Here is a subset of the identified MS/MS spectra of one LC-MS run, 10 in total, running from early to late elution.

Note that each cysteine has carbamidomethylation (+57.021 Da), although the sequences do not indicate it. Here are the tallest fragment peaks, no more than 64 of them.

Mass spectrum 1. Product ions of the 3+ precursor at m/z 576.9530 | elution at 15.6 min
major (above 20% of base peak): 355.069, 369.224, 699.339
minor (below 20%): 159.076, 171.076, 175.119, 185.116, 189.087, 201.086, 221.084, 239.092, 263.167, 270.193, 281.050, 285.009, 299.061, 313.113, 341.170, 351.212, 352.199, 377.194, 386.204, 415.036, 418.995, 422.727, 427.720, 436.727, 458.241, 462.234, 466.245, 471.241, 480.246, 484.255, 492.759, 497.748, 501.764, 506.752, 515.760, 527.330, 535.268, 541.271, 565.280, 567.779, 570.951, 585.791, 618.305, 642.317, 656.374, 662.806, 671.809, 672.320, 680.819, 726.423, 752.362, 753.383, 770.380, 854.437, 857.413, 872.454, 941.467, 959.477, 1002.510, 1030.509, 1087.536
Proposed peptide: RLKEEDTSAGTGDPPR, 99%
Precursor error: -3.9 ppm
Protein's organism: Cricetulus griseus
Annotated peaks: 159.076 [internal SA], 171.076 [internal TS-18], 175.119 [y1], 185.116 [y3(2+)], 189.087 [internal TS], 270.193 [b2], 341.170 [y7-18(2+)], 351.212 [y3-18], 352.199 [y3-17], 369.224 [y3], 377.194 [b6-18(2+)], 386.204 [b6(2+)], 427.720 [b7-18(2+)], 436.727 [b7(2+)], 466.245 [y4-18], 471.241 [b8-18(2+)], 480.246 [b8(2+)], 484.255 [y4], 506.752 [b9-18(2+)], 515.760 [b9(2+)], 527.330 [b4], 535.268 [b10-18(2+)], 541.271 [y5], 570.951 [p-18(3+)], 585.791 [b11-18(2+)], 642.317 [y6], 656.374 [b5], 671.809 [b13-18(2+)], 680.819 [b13(2+)], 699.339 [y7], 752.362 [y8-18], 753.383 [b6-18], 770.380 [y8], 854.437 [b7-18], 857.413 [y9], 872.454 [b7], 941.467 [b8-18], 959.477 [b8], 1030.509 [b9], 1087.536 [b10]

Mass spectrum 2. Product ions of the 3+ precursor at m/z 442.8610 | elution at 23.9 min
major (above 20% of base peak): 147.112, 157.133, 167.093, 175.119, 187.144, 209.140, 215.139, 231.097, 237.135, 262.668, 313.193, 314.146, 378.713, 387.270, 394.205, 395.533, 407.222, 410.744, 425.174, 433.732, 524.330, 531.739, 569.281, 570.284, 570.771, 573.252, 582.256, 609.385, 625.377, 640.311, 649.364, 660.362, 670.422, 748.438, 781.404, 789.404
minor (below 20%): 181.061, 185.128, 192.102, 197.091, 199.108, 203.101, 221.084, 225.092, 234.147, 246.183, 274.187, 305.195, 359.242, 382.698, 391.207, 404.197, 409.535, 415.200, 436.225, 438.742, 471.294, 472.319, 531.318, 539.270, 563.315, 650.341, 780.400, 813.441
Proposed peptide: YTCDHSTSLSR, 90%
Precursor error: -4.4 ppm
Annotated peaks: 175.119 [y1], 394.205 [y7(2+)], 531.739 [y9(2+)], 563.315 [y5], 573.252 [y10-18(2+)], 582.256 [y10(2+)], 650.341 [y6]
Looks chimeric with: AGMTHIVR, 2+, precursor 442.74. Ions: 274.187 [y2], 387.270 [y3], 524.330 [y4], 625.377 [y5], 813.441 [y7]

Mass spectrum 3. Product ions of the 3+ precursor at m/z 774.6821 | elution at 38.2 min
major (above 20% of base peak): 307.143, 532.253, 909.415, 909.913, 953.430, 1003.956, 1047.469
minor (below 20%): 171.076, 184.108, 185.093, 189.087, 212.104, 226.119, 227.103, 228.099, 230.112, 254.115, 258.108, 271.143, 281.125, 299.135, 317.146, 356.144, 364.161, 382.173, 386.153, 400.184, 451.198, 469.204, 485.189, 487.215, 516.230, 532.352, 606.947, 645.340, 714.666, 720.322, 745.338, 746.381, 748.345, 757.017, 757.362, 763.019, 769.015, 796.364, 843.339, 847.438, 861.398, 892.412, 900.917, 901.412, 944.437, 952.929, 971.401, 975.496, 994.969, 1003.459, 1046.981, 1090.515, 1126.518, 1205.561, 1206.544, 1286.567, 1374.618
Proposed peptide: AGTSTSPEEEKDDQTTLPQCK, 99%
Precursor error: -3.6 ppm
Annotated peaks: 171.076 [internal TS-18], 185.093 [internal SP], 189.087 [internal TS], 212.104 [b3-18], 226.119 [internal PQ], 227.103 [internal PE], 230.112 [b3], 299.135 [b4-18], 307.143 [y2], 317.146 [b4], 356.144 [internal PEE], 400.184 [b5-18], 485.189 [internal PEEE], 487.215 [b6-18], 516.230 [internal EEEK], 532.253 [y4], 645.340 [y5], 746.381 [y6], 769.015 [p-17(3+)], 796.364 [y13(2+)], 847.438 [y7], 900.917 [y15-17(2+)], 901.412 [y15-17(2+) isotope], 909.415 [y15(2+)], 944.437 [b18(2+)], 952.929 [y16(2+)], 971.401 [b10-18], 975.496 [y8], 1003.459 [y17(2+)], 1046.981 [y18(2+)], 1090.515 [y9], 1205.561 [y10]

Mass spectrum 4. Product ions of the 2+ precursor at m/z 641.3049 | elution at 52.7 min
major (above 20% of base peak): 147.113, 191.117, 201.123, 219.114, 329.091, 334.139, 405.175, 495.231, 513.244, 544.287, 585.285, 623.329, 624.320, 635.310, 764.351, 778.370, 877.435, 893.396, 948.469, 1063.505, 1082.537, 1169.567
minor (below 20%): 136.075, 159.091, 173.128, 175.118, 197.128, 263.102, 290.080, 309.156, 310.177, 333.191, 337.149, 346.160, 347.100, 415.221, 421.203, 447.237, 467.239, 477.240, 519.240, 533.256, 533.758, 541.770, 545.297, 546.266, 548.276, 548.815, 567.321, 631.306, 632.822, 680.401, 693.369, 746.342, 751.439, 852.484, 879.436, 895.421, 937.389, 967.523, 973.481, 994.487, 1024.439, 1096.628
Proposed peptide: AFDAIESAQSSR, 99%
Precursor error: -3.5 ppm
Annotated peaks: 175.118 [y1], 191.117 [a2], 219.114 [b2], 309.156 [y6-18(2+)], 334.139 [b3], 405.175 [b4], 477.240 [y4], 548.276 [y5], 635.310 [y6], 746.342 [y7-18], 764.351 [y7], 877.435 [y8], 948.469 [y9], 1063.505 [y10]

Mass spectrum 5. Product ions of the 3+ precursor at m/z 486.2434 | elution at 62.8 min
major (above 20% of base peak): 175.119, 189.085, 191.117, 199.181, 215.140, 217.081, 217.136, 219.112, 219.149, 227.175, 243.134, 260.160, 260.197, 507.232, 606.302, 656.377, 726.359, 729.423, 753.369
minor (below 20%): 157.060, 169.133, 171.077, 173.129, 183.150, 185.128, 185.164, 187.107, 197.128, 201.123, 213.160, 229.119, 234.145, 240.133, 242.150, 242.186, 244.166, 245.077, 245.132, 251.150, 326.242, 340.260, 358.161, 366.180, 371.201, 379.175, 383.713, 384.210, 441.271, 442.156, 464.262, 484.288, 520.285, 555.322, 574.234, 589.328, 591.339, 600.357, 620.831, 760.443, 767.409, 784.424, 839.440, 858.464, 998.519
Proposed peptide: TDLEDVQTALHSK, 99%
Precursor error: -8.3 ppm
Annotated peaks: 189.085 [a2], 217.081 [b2], 234.145 [y2], 371.201 [y3], 383.713 [y7-18(2+)], 384.210 [y7-17(2+)], 484.288 [y4], 555.322 [y5], 574.234 [b5], 620.831 [y11(2+)], 656.377 [y6], 767.409 [y7-17], 784.424 [y7], 998.519 [y9]

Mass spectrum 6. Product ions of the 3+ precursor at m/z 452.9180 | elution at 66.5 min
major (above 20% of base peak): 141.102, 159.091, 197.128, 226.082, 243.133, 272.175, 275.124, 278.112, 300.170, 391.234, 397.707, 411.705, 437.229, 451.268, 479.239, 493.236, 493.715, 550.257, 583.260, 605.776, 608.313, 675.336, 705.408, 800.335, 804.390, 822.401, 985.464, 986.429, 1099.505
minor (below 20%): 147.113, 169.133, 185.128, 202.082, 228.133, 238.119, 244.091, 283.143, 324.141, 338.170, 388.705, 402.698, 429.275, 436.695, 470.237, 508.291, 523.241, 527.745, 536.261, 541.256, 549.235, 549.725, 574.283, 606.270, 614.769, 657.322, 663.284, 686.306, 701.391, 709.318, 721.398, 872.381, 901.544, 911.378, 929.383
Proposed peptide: NNLNPVWKPFK, 90%
Precursor error: -2.1 ppm
Protein's organism: Cricetulus griseus
Annotated peaks: 147.113 [y1], 159.091 [imm. W], 391.234 [y3], 451.268 [y7(2+)], 508.291 [y8(2+)], 705.408 [y5]

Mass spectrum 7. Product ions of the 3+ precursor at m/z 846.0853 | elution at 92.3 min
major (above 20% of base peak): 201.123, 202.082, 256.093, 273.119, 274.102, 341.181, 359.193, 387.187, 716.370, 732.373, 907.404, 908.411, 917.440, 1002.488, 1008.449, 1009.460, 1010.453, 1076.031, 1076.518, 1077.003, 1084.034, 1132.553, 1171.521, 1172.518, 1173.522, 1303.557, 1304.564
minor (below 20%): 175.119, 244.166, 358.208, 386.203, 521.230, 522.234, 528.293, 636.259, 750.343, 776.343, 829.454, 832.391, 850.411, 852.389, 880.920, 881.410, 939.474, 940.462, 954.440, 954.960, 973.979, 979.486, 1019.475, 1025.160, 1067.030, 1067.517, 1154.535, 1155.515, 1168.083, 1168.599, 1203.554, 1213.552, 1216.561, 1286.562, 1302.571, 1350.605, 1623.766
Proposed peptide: SNAIFGLGLLAEHGGCPAQDHFPK, 99%
Precursor error: +0.5 ppm
Protein's organism: Cricetulus griseus
Annotated peaks: 202.082 [b2], 244.166 [y2], 256.093 [b3-17], 273.119 [b3], 358.208 [a4], 386.203 [b4], 528.293 [y4], 832.391 [y15(2+)], 917.440 [y17(2+)], 939.474 [y8], 973.979 [y18(2+)], 1002.488 [y19(2+)], 1067.030 [y20-18(2+)], 1067.517 [y20-17(2+)], 1076.031 [y20(2+)], 1132.553 [y21(2+)], 1168.083 [y22(2+)], 1213.552 [y11], 1350.605 [y12]
Looks chimeric with: GTDIMYTGTIDCWR, 2+, precursor 844.87. Ions: 175.119 [y1], 274.102 [b3], 387.187 [b4], 521.230 [y3], 636.259 [y4], 907.404 [y7], 1171.521 [y9]

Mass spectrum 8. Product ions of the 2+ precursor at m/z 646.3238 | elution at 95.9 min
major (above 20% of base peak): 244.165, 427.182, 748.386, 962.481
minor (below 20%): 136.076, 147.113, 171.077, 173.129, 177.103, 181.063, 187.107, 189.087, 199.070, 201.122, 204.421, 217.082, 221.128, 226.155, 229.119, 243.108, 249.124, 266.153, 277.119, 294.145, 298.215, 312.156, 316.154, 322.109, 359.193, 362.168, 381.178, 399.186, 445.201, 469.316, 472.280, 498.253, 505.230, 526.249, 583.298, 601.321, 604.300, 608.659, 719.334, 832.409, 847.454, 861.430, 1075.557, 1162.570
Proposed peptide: ESLDVFELDPK, 99%
Precursor error: -1.0 ppm
Protein's organism: Cricetulus griseus
Annotated peaks: 147.113 [y1], 173.129 [internal SL-28], 189.087 [a2], 199.070 [b2-18], 201.122 [internal SL], 217.082 [b2], 226.155 [y2-18], 229.119 [internal LD], 244.165 [y2], 249.124 [internal FE-28], 277.119 [internal FE], 312.156 [b3-18], 359.193 [y3], 362.168 [internal DVF], 427.182 [b4-18], 472.280 [y4], 505.230 [internal FELD], 526.249 [b5-18], 601.321 [y5], 748.386 [y6], 847.454 [y7], 962.481 [y8], 1075.557 [y9]

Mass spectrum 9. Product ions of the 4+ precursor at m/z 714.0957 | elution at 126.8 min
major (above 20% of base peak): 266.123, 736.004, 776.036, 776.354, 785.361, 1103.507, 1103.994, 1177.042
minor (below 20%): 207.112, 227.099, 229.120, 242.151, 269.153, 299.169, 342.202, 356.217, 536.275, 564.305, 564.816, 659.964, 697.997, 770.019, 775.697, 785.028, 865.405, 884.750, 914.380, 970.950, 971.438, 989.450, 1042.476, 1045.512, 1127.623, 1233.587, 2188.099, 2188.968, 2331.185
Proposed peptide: AGHPCYLDKPDEWHTGLLDFLQGLA, 90%
Precursor error: -1.9 ppm
Protein's organism: Cricetulus griseus
Annotated peaks: 229.120 [internal LD], 242.151 [y3-18], 266.123 [b3], 299.169 [internal LQG], 342.202 [internal LLD], 659.964 [b17(3+)], 736.004 [b19(3+)], 785.028 [b20(3+)], 865.405 [b22(3+)], 914.380 [b8], 989.450 [b17(2+)], 1042.476 [b9], 1103.507 [b19(2+)], 1177.042 [b20(2+)], 1233.587 [b21(2+)], 2188.968 [b19-17], 2331.185 [y20]

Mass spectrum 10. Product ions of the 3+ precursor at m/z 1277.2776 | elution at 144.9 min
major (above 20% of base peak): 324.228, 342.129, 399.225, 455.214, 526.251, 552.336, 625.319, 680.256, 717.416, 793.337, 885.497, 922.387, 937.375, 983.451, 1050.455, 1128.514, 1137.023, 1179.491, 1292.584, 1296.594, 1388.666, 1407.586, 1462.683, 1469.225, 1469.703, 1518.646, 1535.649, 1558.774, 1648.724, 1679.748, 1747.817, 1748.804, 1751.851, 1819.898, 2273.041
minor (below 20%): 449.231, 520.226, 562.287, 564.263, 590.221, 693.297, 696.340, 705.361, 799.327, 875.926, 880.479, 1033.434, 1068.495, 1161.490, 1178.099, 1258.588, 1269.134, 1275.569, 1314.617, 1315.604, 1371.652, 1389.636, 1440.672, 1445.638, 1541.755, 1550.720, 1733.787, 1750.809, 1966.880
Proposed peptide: DLPGVADTEETSVPLLLIDTAGCGLLELDEEDSQSK, 90%
Precursor error: -6.3 ppm
Protein's organism: Cricetulus griseus
Annotated peaks: 324.228 [internal PLL], 449.231 [y4], 564.263 [y5], 693.297 [y6], 937.375 [y8], 1033.434 [y9-17], 1050.455 [y9], 1128.514 [b11], 1161.490 [y10-18], 1179.491 [y10], 1275.569 [y11-17], 1292.584 [y11], 1296.594 [b13-18], 1314.617 [b13], 1388.666 [y12-17], 1445.638 [y13-17], 1462.683 [y13], 1679.748 [y15], 1733.787 [y16-17], 1750.809 [y16], 1966.880 [y18]

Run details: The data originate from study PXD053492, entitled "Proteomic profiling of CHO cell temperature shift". The origin of the sample is Cricetulus griseus. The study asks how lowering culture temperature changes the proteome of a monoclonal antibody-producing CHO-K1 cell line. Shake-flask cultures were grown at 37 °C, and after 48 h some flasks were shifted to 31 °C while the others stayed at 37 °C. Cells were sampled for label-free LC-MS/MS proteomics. For digestion, trypsin was used. Peptides were fragmented with HCD and the spectra were recorded on Orbitrap Eclipse.